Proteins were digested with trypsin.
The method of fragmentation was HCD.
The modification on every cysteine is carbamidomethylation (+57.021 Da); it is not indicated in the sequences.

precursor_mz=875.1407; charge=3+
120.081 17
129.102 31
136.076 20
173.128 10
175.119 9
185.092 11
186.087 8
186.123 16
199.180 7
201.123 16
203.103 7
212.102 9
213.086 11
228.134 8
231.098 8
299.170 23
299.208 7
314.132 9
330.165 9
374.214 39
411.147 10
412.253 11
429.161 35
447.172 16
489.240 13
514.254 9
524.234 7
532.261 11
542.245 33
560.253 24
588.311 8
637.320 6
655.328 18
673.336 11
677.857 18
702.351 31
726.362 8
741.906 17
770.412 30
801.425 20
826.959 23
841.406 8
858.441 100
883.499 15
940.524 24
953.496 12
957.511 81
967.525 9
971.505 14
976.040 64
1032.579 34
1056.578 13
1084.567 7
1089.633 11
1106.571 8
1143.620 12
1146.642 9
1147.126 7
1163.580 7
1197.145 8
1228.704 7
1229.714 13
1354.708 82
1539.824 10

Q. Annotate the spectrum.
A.
858.441: y9
1354.708: y14
957.511: y10
976.040: y20²⁺
374.214: y4
429.161: b4-H2O
1032.579: y21²⁺
542.245: b5-H2O
702.351: y7
770.412: y16²⁺
940.524: y19²⁺
560.253: b5
299.170: internal-IAN
826.959: y17²⁺
801.425: y8
655.328: b6-H2O
677.857: y14²⁺
741.906: y15²⁺
447.172: b4
186.123: internal-GK
883.499: b17²⁺
971.505: b9
489.240: y5
1056.578: y11
953.496: b9-H2O
1143.620: y12
532.261: a5
673.336: b6
412.253: internal-LIAN
213.086: b2-H2O
1539.824: y16
212.102: internal-PN
314.132: b3-H2O
1146.642: y23²⁺
330.165: internal-TDL
967.525: y20-NH3²⁺
175.119: y1
231.098: b2
186.087: internal-AN
726.362: b7-H2O
228.134: internal-NL
588.311: y6
203.103: a2
299.208: internal-LGK

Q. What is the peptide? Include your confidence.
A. ETTDLIANLLGKPNSVVGVNVDAGAR (prob. 0.99)

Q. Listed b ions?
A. b2, b4, b5, b6, b9 and b17.